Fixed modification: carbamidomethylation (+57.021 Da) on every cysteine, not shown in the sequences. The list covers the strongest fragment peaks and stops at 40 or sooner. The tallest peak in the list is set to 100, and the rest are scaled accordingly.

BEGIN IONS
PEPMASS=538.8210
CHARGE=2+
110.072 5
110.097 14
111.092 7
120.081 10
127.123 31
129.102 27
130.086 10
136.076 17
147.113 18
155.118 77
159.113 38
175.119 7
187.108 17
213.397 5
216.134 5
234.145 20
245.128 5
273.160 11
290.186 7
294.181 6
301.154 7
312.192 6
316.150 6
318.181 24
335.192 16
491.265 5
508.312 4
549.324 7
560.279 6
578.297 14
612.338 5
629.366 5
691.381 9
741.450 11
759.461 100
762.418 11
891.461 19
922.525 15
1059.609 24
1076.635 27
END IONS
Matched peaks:
| m/z | ion |
|---|---|
| 759.461 | y7 |
| 155.118 | b1 |
| 127.123 | a1 |
| 129.102 | y1-H2O |
| 1076.635 | precursor |
| 318.181 | b2 |
| 234.145 | y2 |
| 147.113 | y1 |
| 136.076 | Imm-Y |
| 335.192 | y3 |
| 922.525 | y8 |
| 741.450 | y7-H2O |
| 130.086 | y1-NH3 |
| 301.154 | b2-NH3 |
| 549.324 | y5 |
| 290.186 | a2 |
| 312.192 | int. PLT |
| 294.181 | int. PLT-H2O |
| 216.134 | y2-H2O |
| 612.338 | b5-NH3 |
| 629.366 | b5 |
Matches: {"[Delta:H(2)C(2)]-KYPLTITSK": "90%"}
Modified residues: an acetaldehyde adduct on the N-terminus | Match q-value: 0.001 | Order taken from the database: P3-L4

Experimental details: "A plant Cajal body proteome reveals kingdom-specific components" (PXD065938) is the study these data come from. Sample organism: Nicotiana benthamiana. Sample details: material: leaf; extract: streptavidin-enriched biotinylated proteins; treatment: biotin labelling; method: Q Exactive HF, top7; pooled peak list. Peptides were produced with trypsin as the protease. Fragment peaks have been charge-reduced to 1+ wherever their charge could be determined.